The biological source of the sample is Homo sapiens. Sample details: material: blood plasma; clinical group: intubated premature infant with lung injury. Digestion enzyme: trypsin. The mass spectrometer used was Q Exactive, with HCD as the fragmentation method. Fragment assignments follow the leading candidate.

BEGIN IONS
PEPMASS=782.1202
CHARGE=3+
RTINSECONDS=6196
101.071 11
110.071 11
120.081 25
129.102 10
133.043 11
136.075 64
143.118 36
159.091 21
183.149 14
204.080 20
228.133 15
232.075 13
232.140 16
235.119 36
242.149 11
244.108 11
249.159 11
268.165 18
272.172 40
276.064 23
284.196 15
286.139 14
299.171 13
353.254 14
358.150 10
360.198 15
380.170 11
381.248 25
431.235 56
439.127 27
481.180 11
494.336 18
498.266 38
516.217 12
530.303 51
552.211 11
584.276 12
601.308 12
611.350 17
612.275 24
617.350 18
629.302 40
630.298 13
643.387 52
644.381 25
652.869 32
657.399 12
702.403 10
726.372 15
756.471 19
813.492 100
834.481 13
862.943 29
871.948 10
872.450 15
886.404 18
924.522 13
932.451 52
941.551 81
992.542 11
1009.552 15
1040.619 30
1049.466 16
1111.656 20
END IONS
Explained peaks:
232.140	y2 +GR
360.198	y3 +Q
431.235	y4 +A
530.303	y5 +V
643.387	y6 +L
756.471	y7 +L
813.492	y8 +G
941.551	y9 +Q
1040.619	y10 +V
1111.656	y11 +A
286.139	b2 +LD(cam)
834.481	b7
992.542	b9 +SA
617.350	b11++ +LQ
652.869	b12++ +A
702.403	b13++ +V
924.522	y9-NH3
284.196	int(GLL)
299.171	int(QAV)
101.071	Imm-Q
110.071	Imm-H
Best candidate: LD(cam)AHKVLSALQAVQGLLVAQGR
Reliability: less likely, 30%
Not ruled out: (cam)-LDAHKVLSALQAVQGLLVAQGR [less likely, 25%]; LDAH(cam)KVLSALQAVQGLLVAQGR [less likely, 10%]